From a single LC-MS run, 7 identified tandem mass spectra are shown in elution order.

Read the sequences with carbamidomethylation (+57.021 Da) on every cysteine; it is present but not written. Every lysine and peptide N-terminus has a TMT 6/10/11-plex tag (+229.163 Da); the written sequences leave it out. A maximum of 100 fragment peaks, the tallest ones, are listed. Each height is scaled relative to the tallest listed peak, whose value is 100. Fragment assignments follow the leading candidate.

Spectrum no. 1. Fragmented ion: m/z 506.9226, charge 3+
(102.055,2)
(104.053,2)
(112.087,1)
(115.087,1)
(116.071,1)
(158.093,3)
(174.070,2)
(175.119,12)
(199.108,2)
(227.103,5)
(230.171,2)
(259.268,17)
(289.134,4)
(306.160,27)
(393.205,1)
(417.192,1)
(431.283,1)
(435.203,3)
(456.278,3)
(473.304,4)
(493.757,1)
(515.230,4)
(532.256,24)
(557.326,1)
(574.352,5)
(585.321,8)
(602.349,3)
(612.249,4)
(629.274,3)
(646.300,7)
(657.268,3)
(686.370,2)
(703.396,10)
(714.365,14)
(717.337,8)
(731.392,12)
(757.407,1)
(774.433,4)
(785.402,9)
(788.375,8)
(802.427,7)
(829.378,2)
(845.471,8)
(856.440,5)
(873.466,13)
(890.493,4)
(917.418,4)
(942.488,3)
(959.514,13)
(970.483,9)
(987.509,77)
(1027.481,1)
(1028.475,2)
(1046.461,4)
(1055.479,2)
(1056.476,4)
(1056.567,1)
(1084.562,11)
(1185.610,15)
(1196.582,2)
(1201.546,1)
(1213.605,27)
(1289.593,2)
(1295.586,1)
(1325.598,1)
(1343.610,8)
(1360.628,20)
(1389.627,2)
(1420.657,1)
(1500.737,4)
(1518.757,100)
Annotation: 175.119: y1 +R, 306.160: y2 +M, 435.203: y3 +E, 532.256: y4 +P, 646.300: y5 +N, 717.337: y6 +A, 788.375: y7 +A, 917.418: y8 +E, 1046.461: y9 +E, 473.304: b2 +SR, 602.349: b3 +E, 731.392: b4 +E, 802.427: b5 +A, 873.466: b6 +A, 987.509: b7 +N, 1084.562: b8 +P, 1213.605: b9 +E, 158.093: y1-17, 289.134: y2-17, 417.192: y3-18, 515.230: y4-17, 629.274: y5-17, 456.278: b2-17, 585.321: b3-17, 714.365: b4-17, 785.402: b5-17, 393.205: b5-17^2, 856.440: b6-17, 970.483: b7-17, 1196.582: b9-17, 574.352: a3, 703.396: a4, 774.433: a5, 845.471: a6, 959.514: a7, 1056.567: a8, 1185.610: a9, 1518.757: p, 199.108: internal-PE-28, 227.103: internal-PE, 102.055: imm(E), 104.053: imm(M), 112.087: imm(R-17), 230.171: whole tag
Candidate: SREEAANPEMR [0.99]
Protein match: Uncharacterized membrane protein YuzA (yuzA, O32087) | Residues: 68-78 | Organism: Bacillus subtilis

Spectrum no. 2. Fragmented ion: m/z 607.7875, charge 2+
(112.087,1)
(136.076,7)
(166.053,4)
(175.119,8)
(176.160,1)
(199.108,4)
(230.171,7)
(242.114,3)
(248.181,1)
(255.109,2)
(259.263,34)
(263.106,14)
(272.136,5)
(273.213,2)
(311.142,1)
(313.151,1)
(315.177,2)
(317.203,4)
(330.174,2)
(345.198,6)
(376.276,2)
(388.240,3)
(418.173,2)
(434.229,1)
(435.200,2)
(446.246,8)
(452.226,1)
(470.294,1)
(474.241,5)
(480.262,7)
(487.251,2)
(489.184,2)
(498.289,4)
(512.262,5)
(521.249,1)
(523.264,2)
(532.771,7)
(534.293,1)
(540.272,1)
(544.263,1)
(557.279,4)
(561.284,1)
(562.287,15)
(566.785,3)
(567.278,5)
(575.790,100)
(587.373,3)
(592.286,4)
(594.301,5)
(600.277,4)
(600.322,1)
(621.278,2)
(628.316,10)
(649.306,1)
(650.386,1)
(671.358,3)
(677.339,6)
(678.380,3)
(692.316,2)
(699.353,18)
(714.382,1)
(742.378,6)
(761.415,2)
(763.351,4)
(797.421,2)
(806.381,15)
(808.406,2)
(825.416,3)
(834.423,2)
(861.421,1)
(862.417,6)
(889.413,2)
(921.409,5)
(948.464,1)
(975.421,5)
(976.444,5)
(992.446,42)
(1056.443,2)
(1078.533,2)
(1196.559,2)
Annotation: 175.119: y1 +R, 452.226: y3 +YN, 523.264: y4 +A, 594.301: y5 +A, 345.198: b1 +D, 474.241: b2 +E, 621.278: b3 +M(+15.99), 692.316: b4 +A, 763.351: b5 +A, 272.136: y2-17, 435.200: y3-17, 677.339: y6-64, 806.381: y7-64, 557.279: b3-64, 628.316: b4-64, 699.353: b5-64, 862.417: b6-64, 317.203: a1, 446.246: a2, 575.790: p-64^2, 112.087: imm(R-17), 136.076: imm(Y), 230.171: whole tag
Candidate: DEM(+15.99)AAYNR [0.90]
Protein match: Probable D-serine dehydratase (dsdA, P54555) | Residues: 429-436 | Organism: Bacillus subtilis

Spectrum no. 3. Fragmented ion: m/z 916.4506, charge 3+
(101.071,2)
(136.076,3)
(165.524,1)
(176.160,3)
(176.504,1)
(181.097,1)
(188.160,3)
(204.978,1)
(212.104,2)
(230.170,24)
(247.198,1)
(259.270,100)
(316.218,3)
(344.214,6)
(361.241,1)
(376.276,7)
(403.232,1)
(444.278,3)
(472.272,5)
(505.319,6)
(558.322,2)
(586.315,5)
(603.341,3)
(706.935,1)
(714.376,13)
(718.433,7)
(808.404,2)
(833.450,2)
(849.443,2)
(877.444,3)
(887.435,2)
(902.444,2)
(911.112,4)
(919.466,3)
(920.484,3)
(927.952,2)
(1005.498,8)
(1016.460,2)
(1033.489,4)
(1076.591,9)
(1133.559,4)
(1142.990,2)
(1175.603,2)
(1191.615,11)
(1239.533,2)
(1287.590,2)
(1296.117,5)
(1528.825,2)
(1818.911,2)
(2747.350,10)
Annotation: 376.276: y1 +K, 505.319: y2 +E, 718.433: y4 +NV, 833.450: y5 +D, 920.484: y6 +S, 1076.591: y7 +R, 1191.615: y8 +D, 344.214: b1 +N, 472.272: b2 +Q, 586.315: b3 +N, 714.376: b4 +Q, 877.444: b5 +Y, 1005.498: b6 +Q, 1133.559: b7 +Q, 316.218: a1, 444.278: a2, 558.322: a3, 849.443: a5, 2747.350: p, 101.071: imm(Q), 136.076: imm(Y), 230.170: whole tag
Candidate: NQNQYQQPNPDDRSDNVEK [0.99]
Protein match: Small, acid-soluble spore protein Tlp (tlp, Q45060) | Residues: 4-22 | Organism: Bacillus subtilis

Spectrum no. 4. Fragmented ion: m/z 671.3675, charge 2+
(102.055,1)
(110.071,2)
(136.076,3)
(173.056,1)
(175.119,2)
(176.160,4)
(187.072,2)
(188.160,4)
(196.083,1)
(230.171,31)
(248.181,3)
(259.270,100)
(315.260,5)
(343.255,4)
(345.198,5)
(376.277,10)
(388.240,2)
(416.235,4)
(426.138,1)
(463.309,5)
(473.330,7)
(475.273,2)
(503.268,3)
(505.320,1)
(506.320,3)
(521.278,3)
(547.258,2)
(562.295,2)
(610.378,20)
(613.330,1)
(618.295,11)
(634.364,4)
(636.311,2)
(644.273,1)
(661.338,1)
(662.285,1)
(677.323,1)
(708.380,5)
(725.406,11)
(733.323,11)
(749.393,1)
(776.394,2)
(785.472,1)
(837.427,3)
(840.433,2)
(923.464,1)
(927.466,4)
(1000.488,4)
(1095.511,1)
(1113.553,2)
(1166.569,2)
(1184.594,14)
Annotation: 376.277: y1 +K, 505.320: y2 +E, 634.364: y3 +E, 749.393: y4 +D, 343.255: b1 +I, 506.320: b2 +Y, 708.380: b4 +SD, 837.427: b5 +E, 315.260: a1, 102.055: imm(E), 136.076: imm(Y), 230.171: whole tag
Candidate: IYSDEEK [0.90]
Protein match: DNA-directed RNA polymerase subunit alpha (rpoA, P20429) | Residues: 89-95 | Organism: Bacillus subtilis

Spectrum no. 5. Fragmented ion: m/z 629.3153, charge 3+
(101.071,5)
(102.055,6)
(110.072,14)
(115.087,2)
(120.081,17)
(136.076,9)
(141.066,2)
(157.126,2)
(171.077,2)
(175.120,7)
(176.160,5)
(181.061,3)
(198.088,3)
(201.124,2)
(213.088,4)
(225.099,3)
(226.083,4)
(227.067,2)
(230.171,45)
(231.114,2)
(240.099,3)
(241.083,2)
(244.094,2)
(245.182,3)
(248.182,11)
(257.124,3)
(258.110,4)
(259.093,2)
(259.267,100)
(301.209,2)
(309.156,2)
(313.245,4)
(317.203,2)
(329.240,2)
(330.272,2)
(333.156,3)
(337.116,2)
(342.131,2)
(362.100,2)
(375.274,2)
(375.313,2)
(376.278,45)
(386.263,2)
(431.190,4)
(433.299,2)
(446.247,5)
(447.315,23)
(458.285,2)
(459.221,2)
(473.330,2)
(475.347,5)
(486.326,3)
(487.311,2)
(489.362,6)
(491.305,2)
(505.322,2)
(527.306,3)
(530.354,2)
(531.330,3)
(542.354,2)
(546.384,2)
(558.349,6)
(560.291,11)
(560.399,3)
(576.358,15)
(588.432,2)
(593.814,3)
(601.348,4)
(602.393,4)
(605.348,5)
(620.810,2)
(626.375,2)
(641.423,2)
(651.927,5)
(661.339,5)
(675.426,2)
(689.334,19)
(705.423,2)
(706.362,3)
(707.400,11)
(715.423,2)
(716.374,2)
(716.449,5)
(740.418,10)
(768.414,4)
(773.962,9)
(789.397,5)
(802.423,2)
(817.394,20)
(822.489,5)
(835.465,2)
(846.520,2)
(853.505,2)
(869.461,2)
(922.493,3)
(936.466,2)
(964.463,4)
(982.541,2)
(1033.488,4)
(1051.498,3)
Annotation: 376.278: y1 +K, 447.315: y2 +A, 576.358: y3 +E, 707.400: y4 +M, 835.465: y5 +Q, 922.493: y6 +S, 317.203: b1 +S, 446.247: b2 +E, 560.291: b3 +N, 689.334: b4 +E, 817.394: b5 +Q, 964.463: b6 +F, 1051.498: b7 +S, 558.349: y3-18, 1033.488: b7-18, 661.339: a4, 789.397: a5, 936.466: a6, 101.071: imm(Q), 102.055: imm(E), 120.081: imm(F), 230.171: whole tag
Candidate: SENEQFSQMEAK [0.99]
Protein match: Uncharacterized protein YutG (yutG, O32124) | Residues: 2-13 | Organism: Bacillus subtilis

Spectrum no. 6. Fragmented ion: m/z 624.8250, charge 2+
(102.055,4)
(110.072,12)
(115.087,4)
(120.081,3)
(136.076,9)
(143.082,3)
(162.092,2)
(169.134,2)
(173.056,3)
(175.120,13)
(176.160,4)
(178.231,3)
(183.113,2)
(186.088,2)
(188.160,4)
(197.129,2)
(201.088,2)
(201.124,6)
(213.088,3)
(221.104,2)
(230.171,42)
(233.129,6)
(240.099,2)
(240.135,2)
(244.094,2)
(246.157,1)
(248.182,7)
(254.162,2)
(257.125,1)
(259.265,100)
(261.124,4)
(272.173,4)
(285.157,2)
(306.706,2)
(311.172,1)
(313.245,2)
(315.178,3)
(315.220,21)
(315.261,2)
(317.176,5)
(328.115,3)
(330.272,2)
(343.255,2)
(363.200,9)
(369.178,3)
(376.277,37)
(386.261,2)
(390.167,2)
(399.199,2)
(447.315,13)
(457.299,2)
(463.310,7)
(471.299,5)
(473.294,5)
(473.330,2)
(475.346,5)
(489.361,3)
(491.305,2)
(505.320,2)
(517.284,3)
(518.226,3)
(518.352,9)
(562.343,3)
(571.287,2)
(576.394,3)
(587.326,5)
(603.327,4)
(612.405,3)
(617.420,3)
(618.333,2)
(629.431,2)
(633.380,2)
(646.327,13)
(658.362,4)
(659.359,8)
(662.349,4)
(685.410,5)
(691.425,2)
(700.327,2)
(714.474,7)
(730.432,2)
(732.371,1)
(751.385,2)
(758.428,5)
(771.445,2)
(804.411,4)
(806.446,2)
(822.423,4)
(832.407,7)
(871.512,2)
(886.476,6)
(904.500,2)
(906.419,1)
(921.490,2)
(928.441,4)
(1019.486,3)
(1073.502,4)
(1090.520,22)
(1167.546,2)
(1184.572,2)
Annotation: 175.120: y1 +R, 603.327: y4 +WIE, 732.371: y5 +E, 517.284: b3 +SAE, 646.327: b4 +E, 832.407: b5 +W, 618.333: a4, 804.411: a5, 102.055: imm(E), 230.171: whole tag
Candidate: SAEEWIER [0.90]
Protein match: Uncharacterized protein YtlQ (ytlQ, O34471) | Residues: 262-269 | Organism: Bacillus subtilis

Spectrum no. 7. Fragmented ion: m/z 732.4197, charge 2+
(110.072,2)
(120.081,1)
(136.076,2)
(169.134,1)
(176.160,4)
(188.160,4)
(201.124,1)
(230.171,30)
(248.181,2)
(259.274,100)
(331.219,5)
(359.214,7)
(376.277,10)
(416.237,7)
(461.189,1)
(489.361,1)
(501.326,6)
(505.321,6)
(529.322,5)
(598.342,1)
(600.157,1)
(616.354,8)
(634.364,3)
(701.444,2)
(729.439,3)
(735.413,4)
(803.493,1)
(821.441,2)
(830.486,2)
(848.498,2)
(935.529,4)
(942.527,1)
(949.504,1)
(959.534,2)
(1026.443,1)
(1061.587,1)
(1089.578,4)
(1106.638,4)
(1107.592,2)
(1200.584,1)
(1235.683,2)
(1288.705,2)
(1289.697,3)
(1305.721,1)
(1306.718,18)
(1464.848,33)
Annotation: 376.277: y1 +K, 505.321: y2 +E, 634.364: y3 +E, 735.413: y4 +T, 848.498: y5 +L, 935.529: y6 +S, 359.214: b1 +E, 416.237: b2 +G, 529.322: b3 +L, 616.354: b4 +S, 729.439: b5 +L, 830.486: b6 +T, 959.534: b7 +E, 598.342: b4-18, 331.219: a1, 501.326: a3, 701.444: a5, 230.171: whole tag
Candidate: EGLSLTEEK [0.99]
Protein match: Acetoin:2,6-dichlorophenolindophenol oxidoreductase subunit alpha (acoA, O31404) | Residues: 7-15 | Organism: Bacillus subtilis

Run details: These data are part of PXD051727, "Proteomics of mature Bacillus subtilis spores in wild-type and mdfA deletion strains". Organism: Bacillus subtilis PY79. The sample: strain: PY79; material: mature spores; extract: high pH reversed-phase peptide fraction; fraction: 1. Protease for the digest: trypsin. The experiment used Orbitrap Fusion as its mass spectrometer.